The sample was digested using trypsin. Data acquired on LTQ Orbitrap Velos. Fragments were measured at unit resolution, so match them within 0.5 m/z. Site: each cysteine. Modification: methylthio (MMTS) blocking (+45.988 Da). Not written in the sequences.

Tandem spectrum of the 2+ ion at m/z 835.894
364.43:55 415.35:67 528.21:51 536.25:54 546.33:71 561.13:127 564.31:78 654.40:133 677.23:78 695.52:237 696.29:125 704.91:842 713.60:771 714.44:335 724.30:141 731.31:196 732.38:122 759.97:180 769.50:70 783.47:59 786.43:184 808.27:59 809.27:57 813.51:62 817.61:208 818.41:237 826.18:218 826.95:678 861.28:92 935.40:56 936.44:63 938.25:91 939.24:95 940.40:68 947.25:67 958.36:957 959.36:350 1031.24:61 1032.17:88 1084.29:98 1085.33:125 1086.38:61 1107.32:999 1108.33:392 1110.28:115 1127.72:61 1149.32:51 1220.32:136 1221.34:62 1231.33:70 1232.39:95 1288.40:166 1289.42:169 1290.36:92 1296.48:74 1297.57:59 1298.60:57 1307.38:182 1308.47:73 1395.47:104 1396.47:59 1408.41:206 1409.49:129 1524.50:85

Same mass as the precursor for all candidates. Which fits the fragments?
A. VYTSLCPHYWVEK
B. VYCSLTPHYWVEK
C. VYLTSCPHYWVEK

Pick A, VYTSLCPHYWVEK. Matches among the b and y ions: 19 for A, 13 for B and 15 for C.

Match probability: 0.90
Annotation: 561.13: y4 | 724.30: y5 | 861.28: y6 | 958.36: y7 | 1107.32: y8 | 1220.32: y9 | 1307.38: y10 | 654.40: y10 2+ | 1408.41: y11 | 704.91: y11 2+ | 786.43: y12 2+ | 564.31: b5 | 947.25: b8 | 1110.28: b9 | 1296.48: b10 | 1395.47: b11 | 1524.50: b12 | 1289.42: y10-H2O | 546.33: b5-H2O | 536.25: a5 | 826.95: p-H2O 2+ | 959.36: y7 isotope | 1108.33: y8 isotope | 1221.34: y9 isotope | 1290.36: y10-H2O isotope | 1297.57: b10 isotope | 1308.47: y10 isotope | 1396.47: b11 isotope | 1409.49: y11 isotope